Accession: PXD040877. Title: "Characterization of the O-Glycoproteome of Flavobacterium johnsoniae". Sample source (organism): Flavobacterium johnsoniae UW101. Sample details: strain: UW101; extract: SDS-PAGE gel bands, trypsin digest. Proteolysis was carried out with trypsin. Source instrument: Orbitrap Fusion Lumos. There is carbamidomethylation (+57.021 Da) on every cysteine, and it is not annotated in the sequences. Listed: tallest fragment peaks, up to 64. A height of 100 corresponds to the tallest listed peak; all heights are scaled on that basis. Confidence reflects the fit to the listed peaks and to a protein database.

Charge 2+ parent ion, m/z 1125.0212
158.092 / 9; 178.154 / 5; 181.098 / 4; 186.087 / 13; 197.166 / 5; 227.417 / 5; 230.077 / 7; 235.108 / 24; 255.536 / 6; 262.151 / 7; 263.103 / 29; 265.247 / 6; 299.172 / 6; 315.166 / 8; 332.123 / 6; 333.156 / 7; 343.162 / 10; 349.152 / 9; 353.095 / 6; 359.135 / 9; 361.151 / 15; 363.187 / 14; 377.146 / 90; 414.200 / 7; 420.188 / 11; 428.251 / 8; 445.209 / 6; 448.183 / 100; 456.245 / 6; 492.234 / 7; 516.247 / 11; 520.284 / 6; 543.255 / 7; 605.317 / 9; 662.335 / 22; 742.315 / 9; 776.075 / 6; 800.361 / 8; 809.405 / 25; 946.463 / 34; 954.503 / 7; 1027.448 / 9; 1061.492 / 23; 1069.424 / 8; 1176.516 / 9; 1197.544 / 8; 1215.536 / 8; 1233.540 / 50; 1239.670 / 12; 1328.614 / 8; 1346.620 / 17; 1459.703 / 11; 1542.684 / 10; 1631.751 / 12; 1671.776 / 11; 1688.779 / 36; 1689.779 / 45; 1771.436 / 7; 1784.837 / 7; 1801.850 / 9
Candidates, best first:
- DFNAIGGDLIGDDHFGLESEK (0.99)
PTMs: none
Elemental formula: C98H145N25O36
Theoretical neutral mass: 2248.0284 Da
Error: -0.2 ppm
Cleavages seen: 16 of 20
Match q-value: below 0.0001
Organism: Flavobacterium johnsoniae
Neutral mass: 2248.028 Da
Order not shown by the fragments: D1-F2, G7-D8, S19-K21
Peaks accounted for: 363.187 y3 +SEK | 492.234 y4 +E | 605.317 y5 +L | 662.335 y6 +G | 809.405 y7 +F | 946.463 y8 +H | 1061.492 y9 +D | 1176.516 y10 +D | 1233.540 y11 +G | 1346.620 y12 +I | 1459.703 y13 +L | 1631.751 y15 +GD | 1688.779 y16 +G | 1801.850 y17 +I | 263.103 b2 +DF | 377.146 b3 +N | 448.183 b4 +A | 1215.536 y11-H2O | 1328.614 y12-H2O | 1784.837 y17-NH3 | 359.135 b3-H2O | 543.255 b5-H2O | 235.108 a2 | 349.152 a3 | 420.188 a4 | 158.092 internal NA-CO | 186.087 internal NA | 230.077 internal GGD | 299.172 internal NAI | 333.156 internal FNA | 343.162 internal IGGD | 1689.779 y16 iso1